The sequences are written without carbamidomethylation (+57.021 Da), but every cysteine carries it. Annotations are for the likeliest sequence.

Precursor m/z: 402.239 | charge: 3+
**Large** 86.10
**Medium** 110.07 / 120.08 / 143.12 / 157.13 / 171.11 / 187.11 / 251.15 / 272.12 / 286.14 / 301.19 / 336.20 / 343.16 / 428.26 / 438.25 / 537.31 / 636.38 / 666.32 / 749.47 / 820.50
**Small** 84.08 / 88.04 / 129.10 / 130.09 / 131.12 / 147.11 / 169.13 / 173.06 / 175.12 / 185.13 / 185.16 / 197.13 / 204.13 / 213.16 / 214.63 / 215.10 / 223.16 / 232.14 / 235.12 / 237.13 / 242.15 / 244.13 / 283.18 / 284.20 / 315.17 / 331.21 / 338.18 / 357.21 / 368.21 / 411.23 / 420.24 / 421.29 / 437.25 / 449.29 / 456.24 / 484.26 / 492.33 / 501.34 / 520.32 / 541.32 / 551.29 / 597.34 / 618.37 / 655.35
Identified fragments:
| m/z | ion |
|---|---|
| 147.11 | y1 |
| 204.13 | y2 |
| 301.19 | y3 |
| 438.25 | y4 |
| 537.31 | y5 |
| 636.38 | y6 |
| 749.47 | y7 |
| 820.50 | y8 |
| 171.11 | b2 |
| 286.14 | b3 |
| 456.24 | b5 |
| 129.10 | y1-18 |
| 130.09 | y1-17 |
| 187.11 | y2-17 |
| 283.18 | y3-18 |
| 420.24 | y4-18 |
| 143.12 | a2 |
| 157.13 | int(AI-28) |
| 173.06 | int(GD) |
| 185.13 | int(AI) |
| 185.16 | int(IV-28) |
| 213.16 | int(IV) |
| 215.10 | int(DV) |
| 235.12 | int(HP) |
| 237.13 | int(VH) |
| 272.12 | int(GDV) |
| 284.20 | int(VAI) |
| 336.20 | int(VVH) |
| 343.16 | int(GDVA) |
| 449.29 | int(IVVH) |
| 84.08 | immonium K-17 |
| 86.10 | immonium L/I |
| 88.04 | immonium D |
| 110.07 | immonium H |
Leading candidate: LGDVAIVVHPGK
Chance of being right: 99%
Mods: none; Elemental formula: C55H93N15O15; Calculated mass: 1203.6976 Da; Intensity explained: 74%; Backbone bonds with an ion: 10 of 11; Precursor neutral mass: 1203.695 Da; Specificity: one end was not made by the enzyme; Order taken from the database: L1-G2

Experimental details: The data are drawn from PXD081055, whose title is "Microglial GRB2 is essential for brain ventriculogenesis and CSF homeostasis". The sample is from Mus musculus. Conditions of this sample: material: whole brain; genotype: microglia-specific Grb2 knockout (Cx3cr1-Cre Grb2 fl/fl); health: hydrocephalus. Digestion protease: trypsin. Data were collected with HCD fragmentation on Q Exactive Plus.